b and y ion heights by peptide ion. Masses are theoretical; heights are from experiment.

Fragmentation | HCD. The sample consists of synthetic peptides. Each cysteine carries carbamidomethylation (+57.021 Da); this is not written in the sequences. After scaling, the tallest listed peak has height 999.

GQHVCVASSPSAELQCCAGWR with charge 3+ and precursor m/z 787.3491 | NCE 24
```
175.119,270 = y(1)
323.146,30 = b(3)
341.160,30 = b(6)++
361.198,170 = y(2)
405.163,140 = y(6)++
418.220,420 = y(3)
422.215,60 = b(4)
463.711,30 = b(9)++
469.192,120 = y(7)++
489.257,190 = y(4)
512.237,60 = b(10)++
525.734,220 = y(8)++
555.753,60 = b(11)++
590.255,40 = y(9)++
591.272,70 = b(12)++
625.774,50 = y(10)++
649.287,340 = y(5)
655.793,599 = b(13)++
681.314,130 = b(6)
712.335,160 = b(14)++
717.816,490 = y(12)++
752.351,230 = b(7)
761.332,70 = y(13)++
776.365,210 = b(15)++
809.318,999 = y(6)
839.383,150 = b(8)
856.380,70 = b(16)++
926.415,420 = b(9)
937.377,919 = y(7)
1050.461,420 = y(8)
1110.500,90 = b(11)
1179.503,230 = y(9)
1181.537,80 = b(12)
1250.541,50 = y(10)
1310.579,220 = b(13)
1337.573,50 = y(11)
1423.663,140 = b(14)
1551.722,30 = b(15)
```

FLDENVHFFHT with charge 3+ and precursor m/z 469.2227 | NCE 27
```
120.066,40 = y(1)
257.124,80 = y(2)
261.160,100 = b(2)
344.664,30 = y(5)++
376.187,20 = b(3)
394.198,10 = y(6)++
404.193,60 = y(3)
451.219,100 = y(7)++
505.229,20 = b(4)
515.741,110 = y(8)++
551.261,100 = y(4)
573.254,999 = y(9)++
629.796,440 = y(10)++
688.320,240 = y(5)
787.389,60 = y(6)
855.400,20 = b(7)
901.432,50 = y(7)
1002.468,50 = b(8)
1030.474,30 = y(8)
1145.501,10 = y(9)
```

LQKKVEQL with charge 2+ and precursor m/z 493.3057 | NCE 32
```
132.102,170 = y(1)
242.150,569 = b(2)
260.160,120 = y(2)
363.729,30 = b(6)++
370.245,20 = b(3)
372.734,50 = y(6)++
389.203,30 = y(3)
427.758,390 = b(7)++
436.764,330 = y(7)++
488.271,20 = y(4)
498.340,40 = b(4)
597.408,80 = b(5)
616.366,250 = y(5)
726.451,210 = b(6)
744.461,999 = y(6)
854.509,110 = b(7)
872.520,170 = y(7)
```

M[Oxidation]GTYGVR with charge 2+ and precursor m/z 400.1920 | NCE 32
```
175.119,450 = y(1)
205.064,400 = b(2)
247.640,80 = y(4)++
274.187,110 = y(2)
298.164,10 = y(5)++
306.112,60 = b(3)
331.209,999 = y(3)
494.272,949 = y(4)
595.320,320 = y(5)
652.341,480 = y(6)
```

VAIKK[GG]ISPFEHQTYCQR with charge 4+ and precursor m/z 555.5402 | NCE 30
```
171.113,220 = b(2)
175.119,50 = y(1)
303.178,30 = y(2)
427.777,70 = b(7)++
455.872,90 = y(10)+++
463.208,90 = y(3)
496.722,180 = y(7)++
561.243,60 = y(8)++
626.271,140 = y(4)
634.777,130 = y(9)++
645.988,390 = y(14)+++
654.430,40 = b(5)
683.304,999 = y(10)++
683.683,470 = y(15)+++
707.362,649 = y(16)+++
726.820,579 = y(11)++
727.319,779 = y(5)
767.514,30 = b(6)
783.362,170 = y(12)++
855.378,230 = y(6)
904.431,190 = y(13)++
968.478,80 = y(14)++
992.437,110 = y(7)
1121.479,70 = y(8)
1268.548,30 = y(9)
```

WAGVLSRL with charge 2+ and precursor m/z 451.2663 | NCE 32
```
132.102,40 = y(1)
258.124,140 = b(2)
288.203,20 = y(2)
315.145,90 = b(3)
375.235,130 = y(3)
488.319,290 = y(4)
587.388,170 = y(5)
644.409,999 = y(6)
715.446,809 = y(7)
```

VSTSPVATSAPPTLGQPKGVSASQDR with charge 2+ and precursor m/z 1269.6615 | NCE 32
```
175.119,160 = y(1)
187.108,20 = b(2)
290.146,20 = y(2)
375.187,40 = b(4)
418.204,20 = y(3)
472.240,70 = b(5)
505.237,50 = y(4)
571.309,40 = b(6)
576.274,50 = y(5)
642.346,50 = b(7)
663.306,190 = y(6)
722.381,20 = y(14)++
743.393,30 = b(8)
762.374,40 = y(7)
770.908,40 = y(15)++
819.434,999 = y(16)++
830.425,20 = b(9)
854.952,80 = y(17)++
898.469,50 = y(18)++
901.463,80 = b(10)
947.490,20 = y(9)
948.992,60 = y(19)++
984.511,80 = y(20)++
998.515,10 = b(11)
1044.543,440 = y(10)
1082.572,180 = y(22)++
1126.088,30 = y(23)++
1172.602,50 = y(11)
1176.611,20 = y(24)++
1220.127,20 = y(25)++
1229.623,240 = y(12)
1309.700,10 = b(14)
1342.707,60 = y(13)
1366.721,10 = b(15)
1443.755,40 = y(14)
1494.780,20 = b(16)
1540.808,120 = y(15)
1637.861,929 = y(16)
1708.898,110 = y(17)
1795.930,110 = y(18)
1876.017,10 = b(20)
1896.977,80 = y(19)
1968.015,30 = y(20)
```

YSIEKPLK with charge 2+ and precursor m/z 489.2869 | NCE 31
```
147.113,230 = y(1)
251.103,340 = b(2)
357.250,799 = y(3)
364.239,170 = y(6)++
407.755,310 = y(7)++
485.345,360 = y(4)
614.387,559 = y(5)
727.471,559 = y(6)
814.503,999 = y(7)
```

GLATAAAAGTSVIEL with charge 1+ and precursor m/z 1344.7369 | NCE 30
```
242.150,147 = b(3)
343.198,137 = b(4)
374.229,95 = y(3)
414.235,252 = b(5)
485.272,589 = b(6)
556.309,999 = b(7)
627.346,620 = b(8)
684.367,368 = b(9)
785.415,305 = b(10)
789.435,74 = y(8)
872.447,105 = b(11)
1084.600,53 = b(13)
```

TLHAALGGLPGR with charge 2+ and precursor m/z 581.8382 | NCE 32
```
175.119,70 = y(1)
215.139,50 = b(2)
329.193,130 = y(3)
352.198,519 = b(3)
423.235,180 = b(4)
466.272,30 = b(10)++
474.772,999 = y(10)++
494.272,190 = b(5)
499.299,100 = y(5)
531.314,70 = y(11)++
556.320,539 = y(6)
607.356,80 = b(6)
669.404,370 = y(7)
721.399,40 = b(8)
740.441,739 = y(8)
811.478,899 = y(9)
834.483,30 = b(9)
948.537,190 = y(10)
```

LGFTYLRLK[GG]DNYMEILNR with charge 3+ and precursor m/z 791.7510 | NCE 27
```
171.113,110 = b(2)
175.119,80 = y(1)
289.162,50 = y(2)
318.181,90 = b(3)
402.246,130 = y(3)
419.229,100 = b(4)
515.330,190 = y(4)
582.292,60 = b(5)
603.853,90 = b(9)++
644.373,480 = y(5)
705.346,40 = y(10)++
718.388,150 = b(11)++
761.888,100 = y(11)++
775.413,569 = y(6)
799.920,150 = b(12)++
839.938,270 = y(12)++
851.477,130 = b(7)
865.440,60 = b(13)++
896.480,519 = y(13)++
929.961,50 = b(14)++
938.476,160 = y(7)
978.012,809 = y(14)++
1028.536,999 = y(15)++
1052.519,170 = y(8)
1102.070,310 = y(16)++
1130.581,799 = y(17)++
1167.546,190 = y(9)
```

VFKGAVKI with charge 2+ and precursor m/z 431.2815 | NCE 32
```
132.102,290 = y(1)
247.144,190 = b(2)
260.197,460 = y(2)
308.213,290 = y(6)++
359.265,100 = y(3)
365.734,40 = b(7)++
375.239,100 = b(3)
381.747,280 = y(7)++
430.302,40 = y(4)
432.261,50 = b(4)
487.324,609 = y(5)
503.298,470 = b(5)
602.366,290 = b(6)
615.419,999 = y(6)
730.461,60 = b(7)
762.487,410 = y(7)
```